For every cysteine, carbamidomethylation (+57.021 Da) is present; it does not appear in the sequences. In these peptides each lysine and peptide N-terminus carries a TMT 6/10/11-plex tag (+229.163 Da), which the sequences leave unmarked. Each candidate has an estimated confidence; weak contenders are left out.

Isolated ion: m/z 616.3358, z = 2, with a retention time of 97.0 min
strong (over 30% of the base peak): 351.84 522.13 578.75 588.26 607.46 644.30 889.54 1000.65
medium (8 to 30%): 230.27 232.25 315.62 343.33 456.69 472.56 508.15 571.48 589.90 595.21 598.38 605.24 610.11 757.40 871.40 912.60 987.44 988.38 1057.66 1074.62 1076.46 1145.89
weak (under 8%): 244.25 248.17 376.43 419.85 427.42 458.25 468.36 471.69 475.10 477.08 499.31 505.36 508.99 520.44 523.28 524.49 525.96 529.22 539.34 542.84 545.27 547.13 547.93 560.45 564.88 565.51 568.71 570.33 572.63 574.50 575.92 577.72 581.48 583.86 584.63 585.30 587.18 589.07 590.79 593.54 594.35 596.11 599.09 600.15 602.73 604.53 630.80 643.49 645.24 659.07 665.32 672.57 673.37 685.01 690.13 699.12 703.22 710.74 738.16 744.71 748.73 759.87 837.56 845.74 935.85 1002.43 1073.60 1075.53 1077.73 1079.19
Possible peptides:
1. IWDLNEGR (99%)
Formula: C52[13C]4H87N14[15N]O16
Mass error: +0.9 ppm
Bonds covered: 5 of 7
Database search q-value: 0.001
Protein: WD40 repeat (PAPYR_7500, A0ABQ8UCV6)
Position in protein: 92-99
Taxon: Paratrimastix pyriformis
Residues whose order the peaks leave open: W2-D3, N5-E6
Assigned peaks: 232.25 is y2; 343.33 is b1; 458.25 is y4-NH3; 570.33 is y5-H2O; 588.26 is y5; 589.07 is y5 isotope; 607.46 is precursor-H2O++; 644.30 is b3; 645.24 is b3 isotope; 757.40 is b4; 871.40 is y7-H2O or b5; 889.54 is y7; 1000.65 is b6; 1057.66 is b7

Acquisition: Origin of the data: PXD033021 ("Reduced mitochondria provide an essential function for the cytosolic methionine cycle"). organism=Paratrimastix pyriformis. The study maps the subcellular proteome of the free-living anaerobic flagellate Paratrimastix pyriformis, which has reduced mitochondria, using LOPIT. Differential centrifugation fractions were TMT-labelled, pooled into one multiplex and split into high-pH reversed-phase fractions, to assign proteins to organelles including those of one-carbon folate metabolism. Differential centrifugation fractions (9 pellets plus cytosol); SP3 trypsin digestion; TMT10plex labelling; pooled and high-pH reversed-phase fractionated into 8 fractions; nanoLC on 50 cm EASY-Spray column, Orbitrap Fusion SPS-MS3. Recorded for this sample: material: cells; tmt channels: differential centrifugation subcellular fractions (LOPIT). Peptides were generated by digestion with trypsin. Spectra from Orbitrap Fusion, fragmentation method CID. Fragment m/z values are accurate only to about 0.5.